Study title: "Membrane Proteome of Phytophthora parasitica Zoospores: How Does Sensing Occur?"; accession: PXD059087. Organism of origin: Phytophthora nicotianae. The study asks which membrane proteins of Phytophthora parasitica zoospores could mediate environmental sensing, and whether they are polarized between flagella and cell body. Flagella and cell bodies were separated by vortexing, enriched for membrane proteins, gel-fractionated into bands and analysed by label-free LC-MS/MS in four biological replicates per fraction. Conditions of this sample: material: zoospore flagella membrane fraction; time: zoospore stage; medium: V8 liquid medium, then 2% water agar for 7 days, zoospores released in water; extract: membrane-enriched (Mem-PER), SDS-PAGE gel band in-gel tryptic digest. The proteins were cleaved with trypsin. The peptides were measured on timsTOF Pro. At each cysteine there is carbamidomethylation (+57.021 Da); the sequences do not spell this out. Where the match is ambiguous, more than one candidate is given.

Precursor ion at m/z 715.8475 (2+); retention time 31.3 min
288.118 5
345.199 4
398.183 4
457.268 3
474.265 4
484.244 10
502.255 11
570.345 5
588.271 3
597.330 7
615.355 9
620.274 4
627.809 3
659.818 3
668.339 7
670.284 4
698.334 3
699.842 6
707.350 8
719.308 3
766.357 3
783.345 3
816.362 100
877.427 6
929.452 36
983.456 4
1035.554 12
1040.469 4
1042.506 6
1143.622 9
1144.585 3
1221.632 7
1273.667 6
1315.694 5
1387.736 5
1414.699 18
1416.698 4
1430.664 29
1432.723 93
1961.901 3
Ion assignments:
m/z 816.362: y(6)
m/z 929.452: y(7)
m/z 502.255: b(5)
m/z 484.244: b(5)-H2O
m/z 707.350: precursor-NH3++
m/z 597.330: b(6)-H2O
m/z 288.118: b(3)
m/z 719.308: y(5)
m/z 588.271: y(4)
m/z 457.268: ETLL internal
m/z 627.809: y(10)-H2O++
Best candidate: SAETLLPMDYYK (90%)
Modifications: none | Molecular formula: C65H99N13O21S | Matched intensity: 41% | Bond coverage: 5 of 11 | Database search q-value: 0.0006 | Stretches of unproven order: S1-E3, T4-L5, D9-K12